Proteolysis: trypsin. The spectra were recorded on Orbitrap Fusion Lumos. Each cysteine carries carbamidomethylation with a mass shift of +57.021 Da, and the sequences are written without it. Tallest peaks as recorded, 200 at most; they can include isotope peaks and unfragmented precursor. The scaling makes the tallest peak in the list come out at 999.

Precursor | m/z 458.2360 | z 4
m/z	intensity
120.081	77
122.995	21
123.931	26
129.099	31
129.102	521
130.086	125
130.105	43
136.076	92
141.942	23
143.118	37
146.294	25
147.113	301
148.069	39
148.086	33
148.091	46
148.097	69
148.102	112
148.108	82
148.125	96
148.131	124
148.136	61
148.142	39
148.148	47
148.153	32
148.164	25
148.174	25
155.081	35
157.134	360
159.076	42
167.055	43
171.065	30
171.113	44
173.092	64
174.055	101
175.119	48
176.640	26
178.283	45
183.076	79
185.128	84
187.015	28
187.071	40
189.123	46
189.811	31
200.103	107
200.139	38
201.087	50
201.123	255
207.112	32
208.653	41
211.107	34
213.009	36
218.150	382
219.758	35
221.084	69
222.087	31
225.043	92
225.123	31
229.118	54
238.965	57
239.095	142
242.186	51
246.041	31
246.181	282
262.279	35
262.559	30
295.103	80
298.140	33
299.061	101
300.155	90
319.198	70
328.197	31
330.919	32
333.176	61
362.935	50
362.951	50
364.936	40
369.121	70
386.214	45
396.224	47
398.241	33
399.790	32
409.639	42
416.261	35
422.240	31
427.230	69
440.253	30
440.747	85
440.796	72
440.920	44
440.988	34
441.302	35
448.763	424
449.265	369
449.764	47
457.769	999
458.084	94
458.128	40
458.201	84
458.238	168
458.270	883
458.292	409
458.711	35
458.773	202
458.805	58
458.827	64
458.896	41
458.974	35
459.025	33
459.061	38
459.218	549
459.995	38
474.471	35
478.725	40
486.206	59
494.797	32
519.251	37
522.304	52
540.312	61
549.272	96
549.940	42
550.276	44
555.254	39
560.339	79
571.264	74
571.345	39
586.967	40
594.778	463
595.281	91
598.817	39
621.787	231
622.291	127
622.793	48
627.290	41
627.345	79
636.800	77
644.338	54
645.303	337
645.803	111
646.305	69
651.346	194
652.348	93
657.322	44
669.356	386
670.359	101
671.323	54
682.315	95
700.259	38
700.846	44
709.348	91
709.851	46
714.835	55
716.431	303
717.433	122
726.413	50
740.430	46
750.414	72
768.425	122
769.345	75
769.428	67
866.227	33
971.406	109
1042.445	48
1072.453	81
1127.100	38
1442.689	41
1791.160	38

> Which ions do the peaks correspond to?
147.113 y1 +K, 218.150 y2 +A, 333.176 y3 +D, 594.778 y11^2+, 645.303 y12^2+ +T, 709.348 y13^2+ +K, 549.272 y15^3+ +DL, 586.967 y16^3+ +L, 185.128 b2 +AL, 300.155 b3 +D, 598.817 b11^2+, 129.102 y1-18, 130.086 y1-17, 200.139 y2-18, 201.123 y2-17, 157.134 a2, 458.238 prec^4+, 458.201 int(GRED), 555.254 int(PGRED), 130.105 y1-18 isotope, 595.281 y11^2+ isotope, 645.803 y12^2+ isotope, 646.305 y12^2+ 2nd isotope, 709.851 y13^2+ isotope

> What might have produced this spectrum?
ALDLKTPGREDATEDAK - 0.99

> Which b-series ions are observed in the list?
b2, b3 and b11.

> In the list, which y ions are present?
y1, y2, y3, y11, y12, y13, y15 and y16.